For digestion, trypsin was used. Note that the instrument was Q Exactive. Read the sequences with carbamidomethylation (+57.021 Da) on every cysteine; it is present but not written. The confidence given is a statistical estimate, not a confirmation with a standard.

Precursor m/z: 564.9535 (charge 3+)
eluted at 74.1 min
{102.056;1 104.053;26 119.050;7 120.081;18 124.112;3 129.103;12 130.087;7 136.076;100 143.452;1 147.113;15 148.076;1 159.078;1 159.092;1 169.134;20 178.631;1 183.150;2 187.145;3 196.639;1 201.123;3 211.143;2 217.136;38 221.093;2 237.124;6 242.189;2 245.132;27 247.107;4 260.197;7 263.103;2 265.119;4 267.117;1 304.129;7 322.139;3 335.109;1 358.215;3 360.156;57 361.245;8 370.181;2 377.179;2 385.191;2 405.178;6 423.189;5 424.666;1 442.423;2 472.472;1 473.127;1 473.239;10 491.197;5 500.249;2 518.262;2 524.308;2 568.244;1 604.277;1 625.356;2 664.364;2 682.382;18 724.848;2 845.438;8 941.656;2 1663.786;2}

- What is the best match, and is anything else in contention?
  IMLPFDMYGTYTLK
Conf.: very high, 99%

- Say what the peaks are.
  147.11: y1
260.20: y2
361.25: y3
524.31: y4
625.36: y5
682.38: y6
845.44: y7
245.13: b2
358.22: b3
129.10: y1-H2O
130.09: y1-NH3
242.19: y2-H2O
664.36: y6-H2O
217.14: a2
159.08: internal GT
183.15: internal LP-CO
211.14: internal LP
221.09: internal YG
237.12: internal TY-CO
247.11: internal TY-H2O
263.10: internal FD
265.12: internal TY
304.13: internal YGT-H2O
322.14: internal YGT
360.16: internal PFD
423.19: internal GTYT
473.24: internal LPFD
491.20: internal PFDM
104.05: immonium M
120.08: immonium F
136.08: immonium Y

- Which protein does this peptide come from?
  V-type ATP synthase alpha chain (atpA, A0A0B7GVM1, Treponema phagedenis), residues 151 to 164.

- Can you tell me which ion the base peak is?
  m/z 136.076 is due to immonium Y, that is, the immonium ion of tyrosine.

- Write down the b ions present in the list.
  b2 and b3.

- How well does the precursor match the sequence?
  The m/z should be 564.9507 in theory, so the error is +4.9 ppm.